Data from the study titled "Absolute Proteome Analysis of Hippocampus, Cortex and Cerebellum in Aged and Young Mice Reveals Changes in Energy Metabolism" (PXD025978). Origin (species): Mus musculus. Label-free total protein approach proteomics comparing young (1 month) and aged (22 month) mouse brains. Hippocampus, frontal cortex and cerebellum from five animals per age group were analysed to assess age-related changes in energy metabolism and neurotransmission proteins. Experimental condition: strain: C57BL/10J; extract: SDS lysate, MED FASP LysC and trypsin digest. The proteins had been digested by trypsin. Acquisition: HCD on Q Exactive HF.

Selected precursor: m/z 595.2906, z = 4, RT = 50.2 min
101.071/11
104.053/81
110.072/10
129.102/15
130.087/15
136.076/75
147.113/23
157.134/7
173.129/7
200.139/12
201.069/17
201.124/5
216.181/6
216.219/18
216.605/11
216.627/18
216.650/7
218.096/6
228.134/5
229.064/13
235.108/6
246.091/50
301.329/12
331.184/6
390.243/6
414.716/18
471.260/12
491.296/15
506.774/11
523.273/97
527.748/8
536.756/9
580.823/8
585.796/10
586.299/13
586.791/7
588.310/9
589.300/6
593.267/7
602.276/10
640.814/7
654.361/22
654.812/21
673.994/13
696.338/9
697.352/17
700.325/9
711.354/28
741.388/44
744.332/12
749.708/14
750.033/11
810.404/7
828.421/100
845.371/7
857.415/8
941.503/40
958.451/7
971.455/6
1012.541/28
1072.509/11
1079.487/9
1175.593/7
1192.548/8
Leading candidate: MNISRQEQDTYALSSYTRSK, probability 99%
Chemical formula: C99H160N30O36S | Precursor error: +0.0 ppm | Bonds covered: 13 of 19 | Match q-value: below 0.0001 | Species: Mus musculus
What each peak is: 101.071 [imm(Q)], 104.053 [imm(M)], 129.102 [y(1)-H2O+], 130.087 [y(1)-NH3+], 136.076 [imm(Y)], 147.113 [y(1)+], 173.129 [internal-IS-CO], 200.139 [internal-NI-CO], 201.124 [internal-IS], 218.096 [a(2)+], 228.134 [internal-NI], 229.064 [b(2)-NH3+], 235.108 [internal-YA], 246.091 [b(2)+], 331.184 [a(3)+], 390.243 [y(3)+], 414.716 [y(7)++], 471.260 [y(8)++], 491.296 [y(4)+], 506.774 [y(9)++], 588.310 [y(10)++], 593.267 [b(10)-H2O++], 602.276 [b(10)++], 654.361 [y(5)+], 673.994 [y(17)+++], 696.338 [y(12)++], 741.388 [y(6)+], 749.708 [y(19)+++], 810.404 [y(7)-H2O+], 828.421 [y(7)+], 941.503 [y(8)+], 958.451 [y(16)-NH3++], 1012.541 [y(9)+], 1175.593 [y(10)+]